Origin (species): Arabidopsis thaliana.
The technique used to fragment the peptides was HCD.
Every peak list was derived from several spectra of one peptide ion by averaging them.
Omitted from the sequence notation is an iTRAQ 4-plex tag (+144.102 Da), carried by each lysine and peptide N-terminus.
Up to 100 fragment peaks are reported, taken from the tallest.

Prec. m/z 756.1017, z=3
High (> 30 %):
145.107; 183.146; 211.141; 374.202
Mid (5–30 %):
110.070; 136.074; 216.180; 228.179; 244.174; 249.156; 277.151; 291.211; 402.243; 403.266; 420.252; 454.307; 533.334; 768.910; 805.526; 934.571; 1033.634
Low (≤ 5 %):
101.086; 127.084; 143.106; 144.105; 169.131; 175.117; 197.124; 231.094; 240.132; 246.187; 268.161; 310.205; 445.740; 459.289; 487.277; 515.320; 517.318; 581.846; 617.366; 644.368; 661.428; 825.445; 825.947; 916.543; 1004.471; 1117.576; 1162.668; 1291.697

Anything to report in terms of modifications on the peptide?
No, there is none to report.

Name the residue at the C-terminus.
Residue: lysine (K).

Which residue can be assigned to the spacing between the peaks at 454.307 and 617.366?
It works out to 163.059, which fits tyrosine (Y) (residue mass 163.063).

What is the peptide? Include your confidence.
1. VPLYIGSTEEVEKLEK (confidence 99%)

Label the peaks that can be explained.
136.07	imm. Y
145.11	tag ion
216.18	a1
244.17	b1
291.21	y1
374.20	int(PLY)
402.24	y2-H2O
403.27	y4^2+
420.25	y2
454.31	b3
487.28	int(PLYI)
515.32	y3-H2O
517.32	y6^2+
533.33	y3
581.85	y7^2+
617.37	b4
644.37	int(EKLE)
768.91	y11^2+
805.53	y4
825.45	y12^2+
825.95	y12^2+ isotope
916.54	y5-H2O
934.57	y5
1033.63	y6
1162.67	y7
1291.70	y8

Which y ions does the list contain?
y1, y2, y3, y4, y5, y6, y7, y8, y11 and y12.

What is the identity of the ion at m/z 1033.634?
m/z 1033.634 is labelled y6, which refers to the last 6 residues (VEKLEK), charge 1+.